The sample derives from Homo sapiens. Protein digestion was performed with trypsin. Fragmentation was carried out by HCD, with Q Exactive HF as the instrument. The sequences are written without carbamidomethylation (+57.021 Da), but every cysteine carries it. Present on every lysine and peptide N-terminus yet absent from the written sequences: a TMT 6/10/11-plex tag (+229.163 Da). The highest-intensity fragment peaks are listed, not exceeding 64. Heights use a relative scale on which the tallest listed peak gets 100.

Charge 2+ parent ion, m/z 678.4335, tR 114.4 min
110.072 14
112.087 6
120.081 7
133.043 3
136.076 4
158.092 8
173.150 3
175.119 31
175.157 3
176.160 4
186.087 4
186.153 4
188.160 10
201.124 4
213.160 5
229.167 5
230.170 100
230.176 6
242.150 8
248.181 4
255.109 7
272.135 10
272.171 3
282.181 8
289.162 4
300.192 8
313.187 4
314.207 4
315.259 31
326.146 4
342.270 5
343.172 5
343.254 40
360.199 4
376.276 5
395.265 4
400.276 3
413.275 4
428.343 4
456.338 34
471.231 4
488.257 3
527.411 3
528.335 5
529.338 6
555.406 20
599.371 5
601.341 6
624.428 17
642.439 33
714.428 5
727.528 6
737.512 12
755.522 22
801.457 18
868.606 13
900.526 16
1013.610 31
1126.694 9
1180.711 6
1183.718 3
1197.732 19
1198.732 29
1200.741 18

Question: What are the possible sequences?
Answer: ILVSLLQANR
Posterior probability: 99%

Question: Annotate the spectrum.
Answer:
  230.170 whole tag
  343.254 b(1)
  456.338 b(2)
  642.439 b(4)
  1013.610 y(9)
  315.259 a(1)
  175.119 y(1)
  755.522 b(5)
  555.406 b(3)
  801.457 y(7)
  624.428 b(4)-18
  900.526 y(8)
  868.606 b(6)
  737.512 b(5)-18
  272.135 y(2)-17
  242.150 internal LQ
  300.192 internal LVS
  282.181 internal LVS-18
  158.092 y(1)-17
  601.341 y(5)
  727.528 a(5)
  112.087 R-17 immonium
  714.428 y(6)
  343.172 y(3)-17
  213.160 internal LV
  360.199 y(3)
  413.275 internal LVSL
  471.231 y(4)-17
  289.162 y(2)
  428.343 a(2)
  186.087 internal AN
  201.124 internal SL
  313.187 internal LQA
  314.207 internal SLL
  488.257 y(4)
  527.411 a(3)

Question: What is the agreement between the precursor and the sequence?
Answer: Theoretical m/z 678.4322; mass error +1.9 ppm.

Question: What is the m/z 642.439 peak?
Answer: The ion observed at m/z 642.439 is b(4). It represents the first 4 residues (ILVS), charge 1+.

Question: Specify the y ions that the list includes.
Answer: y1, y2, y3, y4, y5, y6, y7, y8 and y9.